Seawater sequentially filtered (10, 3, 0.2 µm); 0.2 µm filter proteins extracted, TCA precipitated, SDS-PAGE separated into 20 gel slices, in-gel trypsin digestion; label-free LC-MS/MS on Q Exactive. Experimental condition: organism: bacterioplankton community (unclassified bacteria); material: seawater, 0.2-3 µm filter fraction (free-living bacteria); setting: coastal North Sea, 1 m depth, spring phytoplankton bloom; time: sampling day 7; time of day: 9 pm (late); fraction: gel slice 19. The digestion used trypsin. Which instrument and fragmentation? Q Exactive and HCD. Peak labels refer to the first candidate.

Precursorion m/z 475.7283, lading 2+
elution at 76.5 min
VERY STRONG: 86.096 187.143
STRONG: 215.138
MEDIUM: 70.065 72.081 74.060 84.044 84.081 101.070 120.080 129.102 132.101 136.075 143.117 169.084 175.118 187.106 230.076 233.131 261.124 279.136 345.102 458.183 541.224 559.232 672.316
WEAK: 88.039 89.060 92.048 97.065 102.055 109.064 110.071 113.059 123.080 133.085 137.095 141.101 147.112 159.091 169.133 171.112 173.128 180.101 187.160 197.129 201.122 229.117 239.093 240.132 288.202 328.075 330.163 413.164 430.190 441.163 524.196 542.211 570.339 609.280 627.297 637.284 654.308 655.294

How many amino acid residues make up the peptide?
The peptide has 8 residues.

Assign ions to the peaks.
y1 at 132.10 | y2 at 279.14 | b2 at 215.14 | b3 at 330.16 | b5 at 559.23 | b6 at 672.32 | y2-H2O at 261.12 | b2-H2O at 197.13 | b5-H2O at 541.22 | b5-NH3 at 542.21 | b6-H2O at 654.31 | b6-NH3 at 655.29 | a1 at 74.06 | a2 at 187.14 | LD-CO internal at 201.12 | LD internal at 229.12 | DN internal at 230.08 | DND internal at 345.10 | LDND internal at 458.18 | Imm-L/I at 86.10 | Imm-D at 88.04

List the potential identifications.
TLDNDIM[+15.9949]L
Certainty: near certain
Other possibilities: nothing close

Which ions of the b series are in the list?
b2, b3, b5 and b6.

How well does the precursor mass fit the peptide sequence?
Error in ppm: -0.6 (calculated m/z 475.7286).

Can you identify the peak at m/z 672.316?
At m/z 672.316: b6, corresponding to the first 6 residues (TLDNDI), charge 1+.